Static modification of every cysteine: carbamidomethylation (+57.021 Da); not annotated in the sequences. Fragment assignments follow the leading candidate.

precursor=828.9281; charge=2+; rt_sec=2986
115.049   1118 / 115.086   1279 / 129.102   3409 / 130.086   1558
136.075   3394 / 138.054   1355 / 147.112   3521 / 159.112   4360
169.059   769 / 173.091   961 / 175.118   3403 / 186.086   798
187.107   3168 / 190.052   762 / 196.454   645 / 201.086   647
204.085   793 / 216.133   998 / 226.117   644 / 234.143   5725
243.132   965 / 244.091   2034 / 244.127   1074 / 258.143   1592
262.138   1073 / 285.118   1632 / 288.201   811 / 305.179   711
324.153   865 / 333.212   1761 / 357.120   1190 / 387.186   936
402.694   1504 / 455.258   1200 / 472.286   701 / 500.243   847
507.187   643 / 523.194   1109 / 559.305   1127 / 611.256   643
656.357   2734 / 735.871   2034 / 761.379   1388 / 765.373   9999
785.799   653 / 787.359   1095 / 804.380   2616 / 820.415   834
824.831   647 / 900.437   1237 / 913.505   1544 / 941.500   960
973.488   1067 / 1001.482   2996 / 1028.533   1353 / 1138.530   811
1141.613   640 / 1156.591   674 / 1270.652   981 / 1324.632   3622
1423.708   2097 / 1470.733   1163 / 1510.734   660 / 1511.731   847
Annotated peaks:
- y1-H2O+, 129.10
- y1-NH3+, 130.09
- y1+, 147.11
- a2+, 159.11
- internal AE-CO, 173.09
- b2+, 187.11
- internal AE, 201.09
- y2-H2O+, 216.13
- y2+, 234.14
- internal EL, 243.13
- b3+, 258.14
- internal PPE, 324.15
- y3+, 333.21
- b4+, 387.19
- y5+, 559.31
- y6+, 656.36
- y13++, 735.87
- precursor-NH3++, 820.42
- b8+, 900.44
- y8+, 913.51
- a9+, 973.49
- b9+, 1001.48
- y9+, 1028.53
- y10+, 1141.61
- y11+, 1270.65
- b12+, 1324.63
- b13+, 1423.71
- y13+, 1470.73
- b14+, 1510.73
- b14+ isotope, 1511.73
Suggested sequence: SVAEELDRTPPEVSK, almost certain
Monoisotopic mass: 1655.8366 Da
Mass error: +3.0 ppm
Matched intensity: 53%
Bond coverage: 12 of 14

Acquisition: Organism: Sparus aurata. Recorded for this sample: material: skin mucus; treatment: hypoxia. Peptides were generated by digestion with trypsin. The peptides were measured on Q Exactive.